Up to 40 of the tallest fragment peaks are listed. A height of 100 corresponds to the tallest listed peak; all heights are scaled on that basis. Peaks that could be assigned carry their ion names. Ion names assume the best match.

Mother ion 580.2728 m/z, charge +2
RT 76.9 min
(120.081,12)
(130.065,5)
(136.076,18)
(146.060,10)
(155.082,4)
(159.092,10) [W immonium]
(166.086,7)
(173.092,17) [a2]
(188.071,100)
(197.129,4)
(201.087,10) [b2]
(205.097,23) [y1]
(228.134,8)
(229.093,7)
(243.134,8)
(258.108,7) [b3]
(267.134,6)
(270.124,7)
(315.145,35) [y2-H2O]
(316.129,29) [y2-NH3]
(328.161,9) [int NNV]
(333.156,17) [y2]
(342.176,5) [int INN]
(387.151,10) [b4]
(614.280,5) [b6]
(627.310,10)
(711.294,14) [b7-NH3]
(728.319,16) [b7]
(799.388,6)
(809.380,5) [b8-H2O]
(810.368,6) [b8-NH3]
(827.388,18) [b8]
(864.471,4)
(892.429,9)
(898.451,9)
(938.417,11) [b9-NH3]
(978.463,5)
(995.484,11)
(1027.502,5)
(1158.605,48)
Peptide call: AEGEINNVQW (very high)
Modified residues: none; Elemental formula: C50H74N14O18; Calculated mass: 1158.5306 Da; Mass error: +0.4 ppm; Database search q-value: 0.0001; Observed mass: 1158.531 Da

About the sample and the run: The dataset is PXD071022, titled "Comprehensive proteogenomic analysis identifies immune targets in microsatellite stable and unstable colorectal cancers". Biological source: Homo sapiens. Conditions of this sample: material: primary tumor tissue (sigmoid colon); clinical group: colon adenocarcinoma; extract: HLA class I peptides (W6/32 immunoprecipitation). Keep in mind that nobody digested this sample with a protease before measuring it. Mass spectrometer: Orbitrap Ascend.